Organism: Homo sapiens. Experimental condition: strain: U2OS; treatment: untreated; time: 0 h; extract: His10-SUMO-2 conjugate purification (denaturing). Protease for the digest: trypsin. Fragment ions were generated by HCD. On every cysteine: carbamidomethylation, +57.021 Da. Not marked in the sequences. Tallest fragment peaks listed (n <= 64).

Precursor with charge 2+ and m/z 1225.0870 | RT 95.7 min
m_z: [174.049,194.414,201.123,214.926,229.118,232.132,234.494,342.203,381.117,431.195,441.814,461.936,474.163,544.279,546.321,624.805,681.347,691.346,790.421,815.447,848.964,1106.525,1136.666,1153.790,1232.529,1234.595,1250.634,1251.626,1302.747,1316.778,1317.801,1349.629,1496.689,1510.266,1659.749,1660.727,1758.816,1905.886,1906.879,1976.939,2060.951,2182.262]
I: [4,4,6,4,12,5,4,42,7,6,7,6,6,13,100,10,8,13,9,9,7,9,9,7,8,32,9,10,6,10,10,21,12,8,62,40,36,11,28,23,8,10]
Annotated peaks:
1106.53	y9
1234.60	y10 +Q
1349.63	y11 +D
1496.69	y12 +F
1659.75	y13 +Y
1758.82	y14 +V
1905.89	y15 +F
1976.94	y16 +A
229.12	b2 +DL
342.20	b3 +L
544.28	b5 +MA
691.35	b6 +F
790.42	b7 +V
2060.95	b17
201.12	a2
Peptide matches:
1. DLLMAFVYFDQSHCGYLLEK | 99%
Mods: only the fixed ones | Elemental formula: C113H165N25O32S2 | Calculated mass: 2448.1494 Da | Explained intensity: 47% | Bonds covered: 11 of 19 | Organism: Homo sapiens | Neutral mass: 2448.159 Da